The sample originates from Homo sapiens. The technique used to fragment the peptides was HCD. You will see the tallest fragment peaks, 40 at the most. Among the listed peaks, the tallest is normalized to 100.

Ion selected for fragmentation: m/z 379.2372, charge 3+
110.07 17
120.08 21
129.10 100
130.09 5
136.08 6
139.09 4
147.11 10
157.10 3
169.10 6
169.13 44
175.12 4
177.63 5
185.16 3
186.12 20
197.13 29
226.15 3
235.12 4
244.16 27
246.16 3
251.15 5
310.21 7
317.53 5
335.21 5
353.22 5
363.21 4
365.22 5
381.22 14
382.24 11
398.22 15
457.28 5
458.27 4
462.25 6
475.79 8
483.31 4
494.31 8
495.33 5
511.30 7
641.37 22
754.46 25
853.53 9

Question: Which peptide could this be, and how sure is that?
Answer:
  GKPVIFLHPK | very strong, 99%

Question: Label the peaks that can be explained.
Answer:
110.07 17 imm(H)
120.08 21 imm(F)
129.10 100 y1-H2O
130.09 5 y1-NH3
136.08 6 unassigned
139.09 4 unassigned
147.11 10 y1
157.10 3 unassigned
169.10 6 b2-NH3
169.13 44 int. PV-CO
175.12 4 unassigned
177.63 5 unassigned
185.16 3 unassigned
186.12 20 b2
197.13 29 int. PV
226.15 3 y2-H2O
235.12 4 int. HP
244.16 27 y2
246.16 3 unassigned
251.15 5 int. LH
310.21 7 int. PVI
317.53 5 y8+++
335.21 5 unassigned
353.22 5 unassigned
363.21 4 y3-H2O
365.22 5 b4-NH3
381.22 14 y3
382.24 11 b4
398.22 15 int. FLH
457.28 5 int. PVIF
458.27 4 unassigned
462.25 6 unassigned
475.79 8 y8++
483.31 4 unassigned
494.31 8 y4
495.33 5 b5
511.30 7 int. IFLH
641.37 22 y5
754.46 25 y6
853.53 9 y7